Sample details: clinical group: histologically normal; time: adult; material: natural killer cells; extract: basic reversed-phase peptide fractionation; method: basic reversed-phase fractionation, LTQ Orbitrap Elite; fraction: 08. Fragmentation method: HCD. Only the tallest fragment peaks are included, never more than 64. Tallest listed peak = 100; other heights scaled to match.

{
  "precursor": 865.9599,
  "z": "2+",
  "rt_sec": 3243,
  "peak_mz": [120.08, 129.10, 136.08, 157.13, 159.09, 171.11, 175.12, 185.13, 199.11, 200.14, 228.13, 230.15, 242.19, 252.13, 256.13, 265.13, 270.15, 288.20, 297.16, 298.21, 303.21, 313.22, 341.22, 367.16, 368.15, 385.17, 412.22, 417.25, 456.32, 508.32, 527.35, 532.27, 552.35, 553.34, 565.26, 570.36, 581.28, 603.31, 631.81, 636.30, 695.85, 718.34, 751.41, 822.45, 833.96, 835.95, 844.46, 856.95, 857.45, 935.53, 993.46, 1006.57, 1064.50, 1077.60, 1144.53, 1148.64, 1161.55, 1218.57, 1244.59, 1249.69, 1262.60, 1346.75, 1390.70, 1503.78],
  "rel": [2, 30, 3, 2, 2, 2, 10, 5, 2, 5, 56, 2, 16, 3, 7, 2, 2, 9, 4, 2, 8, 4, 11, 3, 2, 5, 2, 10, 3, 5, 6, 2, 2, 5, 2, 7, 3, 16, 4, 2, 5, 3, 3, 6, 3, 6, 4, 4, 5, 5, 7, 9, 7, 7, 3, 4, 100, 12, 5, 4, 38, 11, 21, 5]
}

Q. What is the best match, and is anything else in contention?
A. {"(+43.01)-ALLKTPAQFDADELR": 0.99}

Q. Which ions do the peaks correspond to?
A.
175.12 y1
288.20 y2
417.25 y3
532.27 y4
603.31 y5
718.34 y6
993.46 y8
1064.50 y9
1161.55 y10
581.28 y10 2+
1262.60 y11
631.81 y11 2+
1390.70 y12
695.85 y12 2+
1503.78 y13
228.13 b2
341.22 b3
570.36 b5
1144.53 y10-NH3
1244.59 y11-H2O
552.35 b5-H2O
553.34 b5-NH3
200.14 a2
313.22 a3
856.95 parent-H2O 2+
857.45 parent-NH3 2+
171.11 internal-TP-CO
199.11 internal-TP
230.15 internal-KT
242.19 internal-LK
252.13 internal-TPA-H2O
270.15 internal-TPA
297.16 internal-PAQ
456.32 internal-LLKT
120.08 imm(F)

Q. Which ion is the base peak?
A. Peak at m/z 1161.55, assigned y10: the last 10 residues (PAQFDADELR), charge 1+.

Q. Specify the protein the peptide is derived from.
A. Annexin A1 (ANXA1, P04083), residues 110 to 124.

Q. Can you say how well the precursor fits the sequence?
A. Theoretical m/z = 865.9572, thus error = +3.1 ppm.